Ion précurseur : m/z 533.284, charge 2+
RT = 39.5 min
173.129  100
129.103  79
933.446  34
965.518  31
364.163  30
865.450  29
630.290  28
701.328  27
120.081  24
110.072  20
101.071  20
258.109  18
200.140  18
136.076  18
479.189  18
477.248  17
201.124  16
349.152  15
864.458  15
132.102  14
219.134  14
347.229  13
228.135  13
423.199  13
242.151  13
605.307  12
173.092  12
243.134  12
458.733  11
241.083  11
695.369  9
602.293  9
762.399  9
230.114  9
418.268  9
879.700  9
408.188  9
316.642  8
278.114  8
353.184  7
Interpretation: QEINYAKSL (confident, 99%)
Modifications: none; Matched intensity: 33%; Cleavages seen: 6 of 8; Source protein: Intermembrane lipid transfer protein VPS13D (VPS13D, Q5THJ4); Residues: 4359-4367
Fragment annotation: {"630.290": "b5-H2O+", "701.328": "b6-H2O+", "101.071": "a1+", "258.109": "b2+", "136.076": "Imm-Y", "477.248": "int NYAK", "201.124": "y2-H2O+", "349.152": "int NYA", "132.102": "y1+", "219.134": "y2+", "347.229": "y3+", "458.733": "b8-H2O++", "241.083": "b2-NH3+", "695.369": "y6+", "230.114": "a2+", "418.268": "y4+", "353.184": "b3-H2O+"}

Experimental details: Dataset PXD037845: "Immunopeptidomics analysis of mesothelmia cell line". organism=Homo sapiens. No digest: the peptides were measured without adding a protease. Measurements were performed with Orbitrap Fusion as the instrument.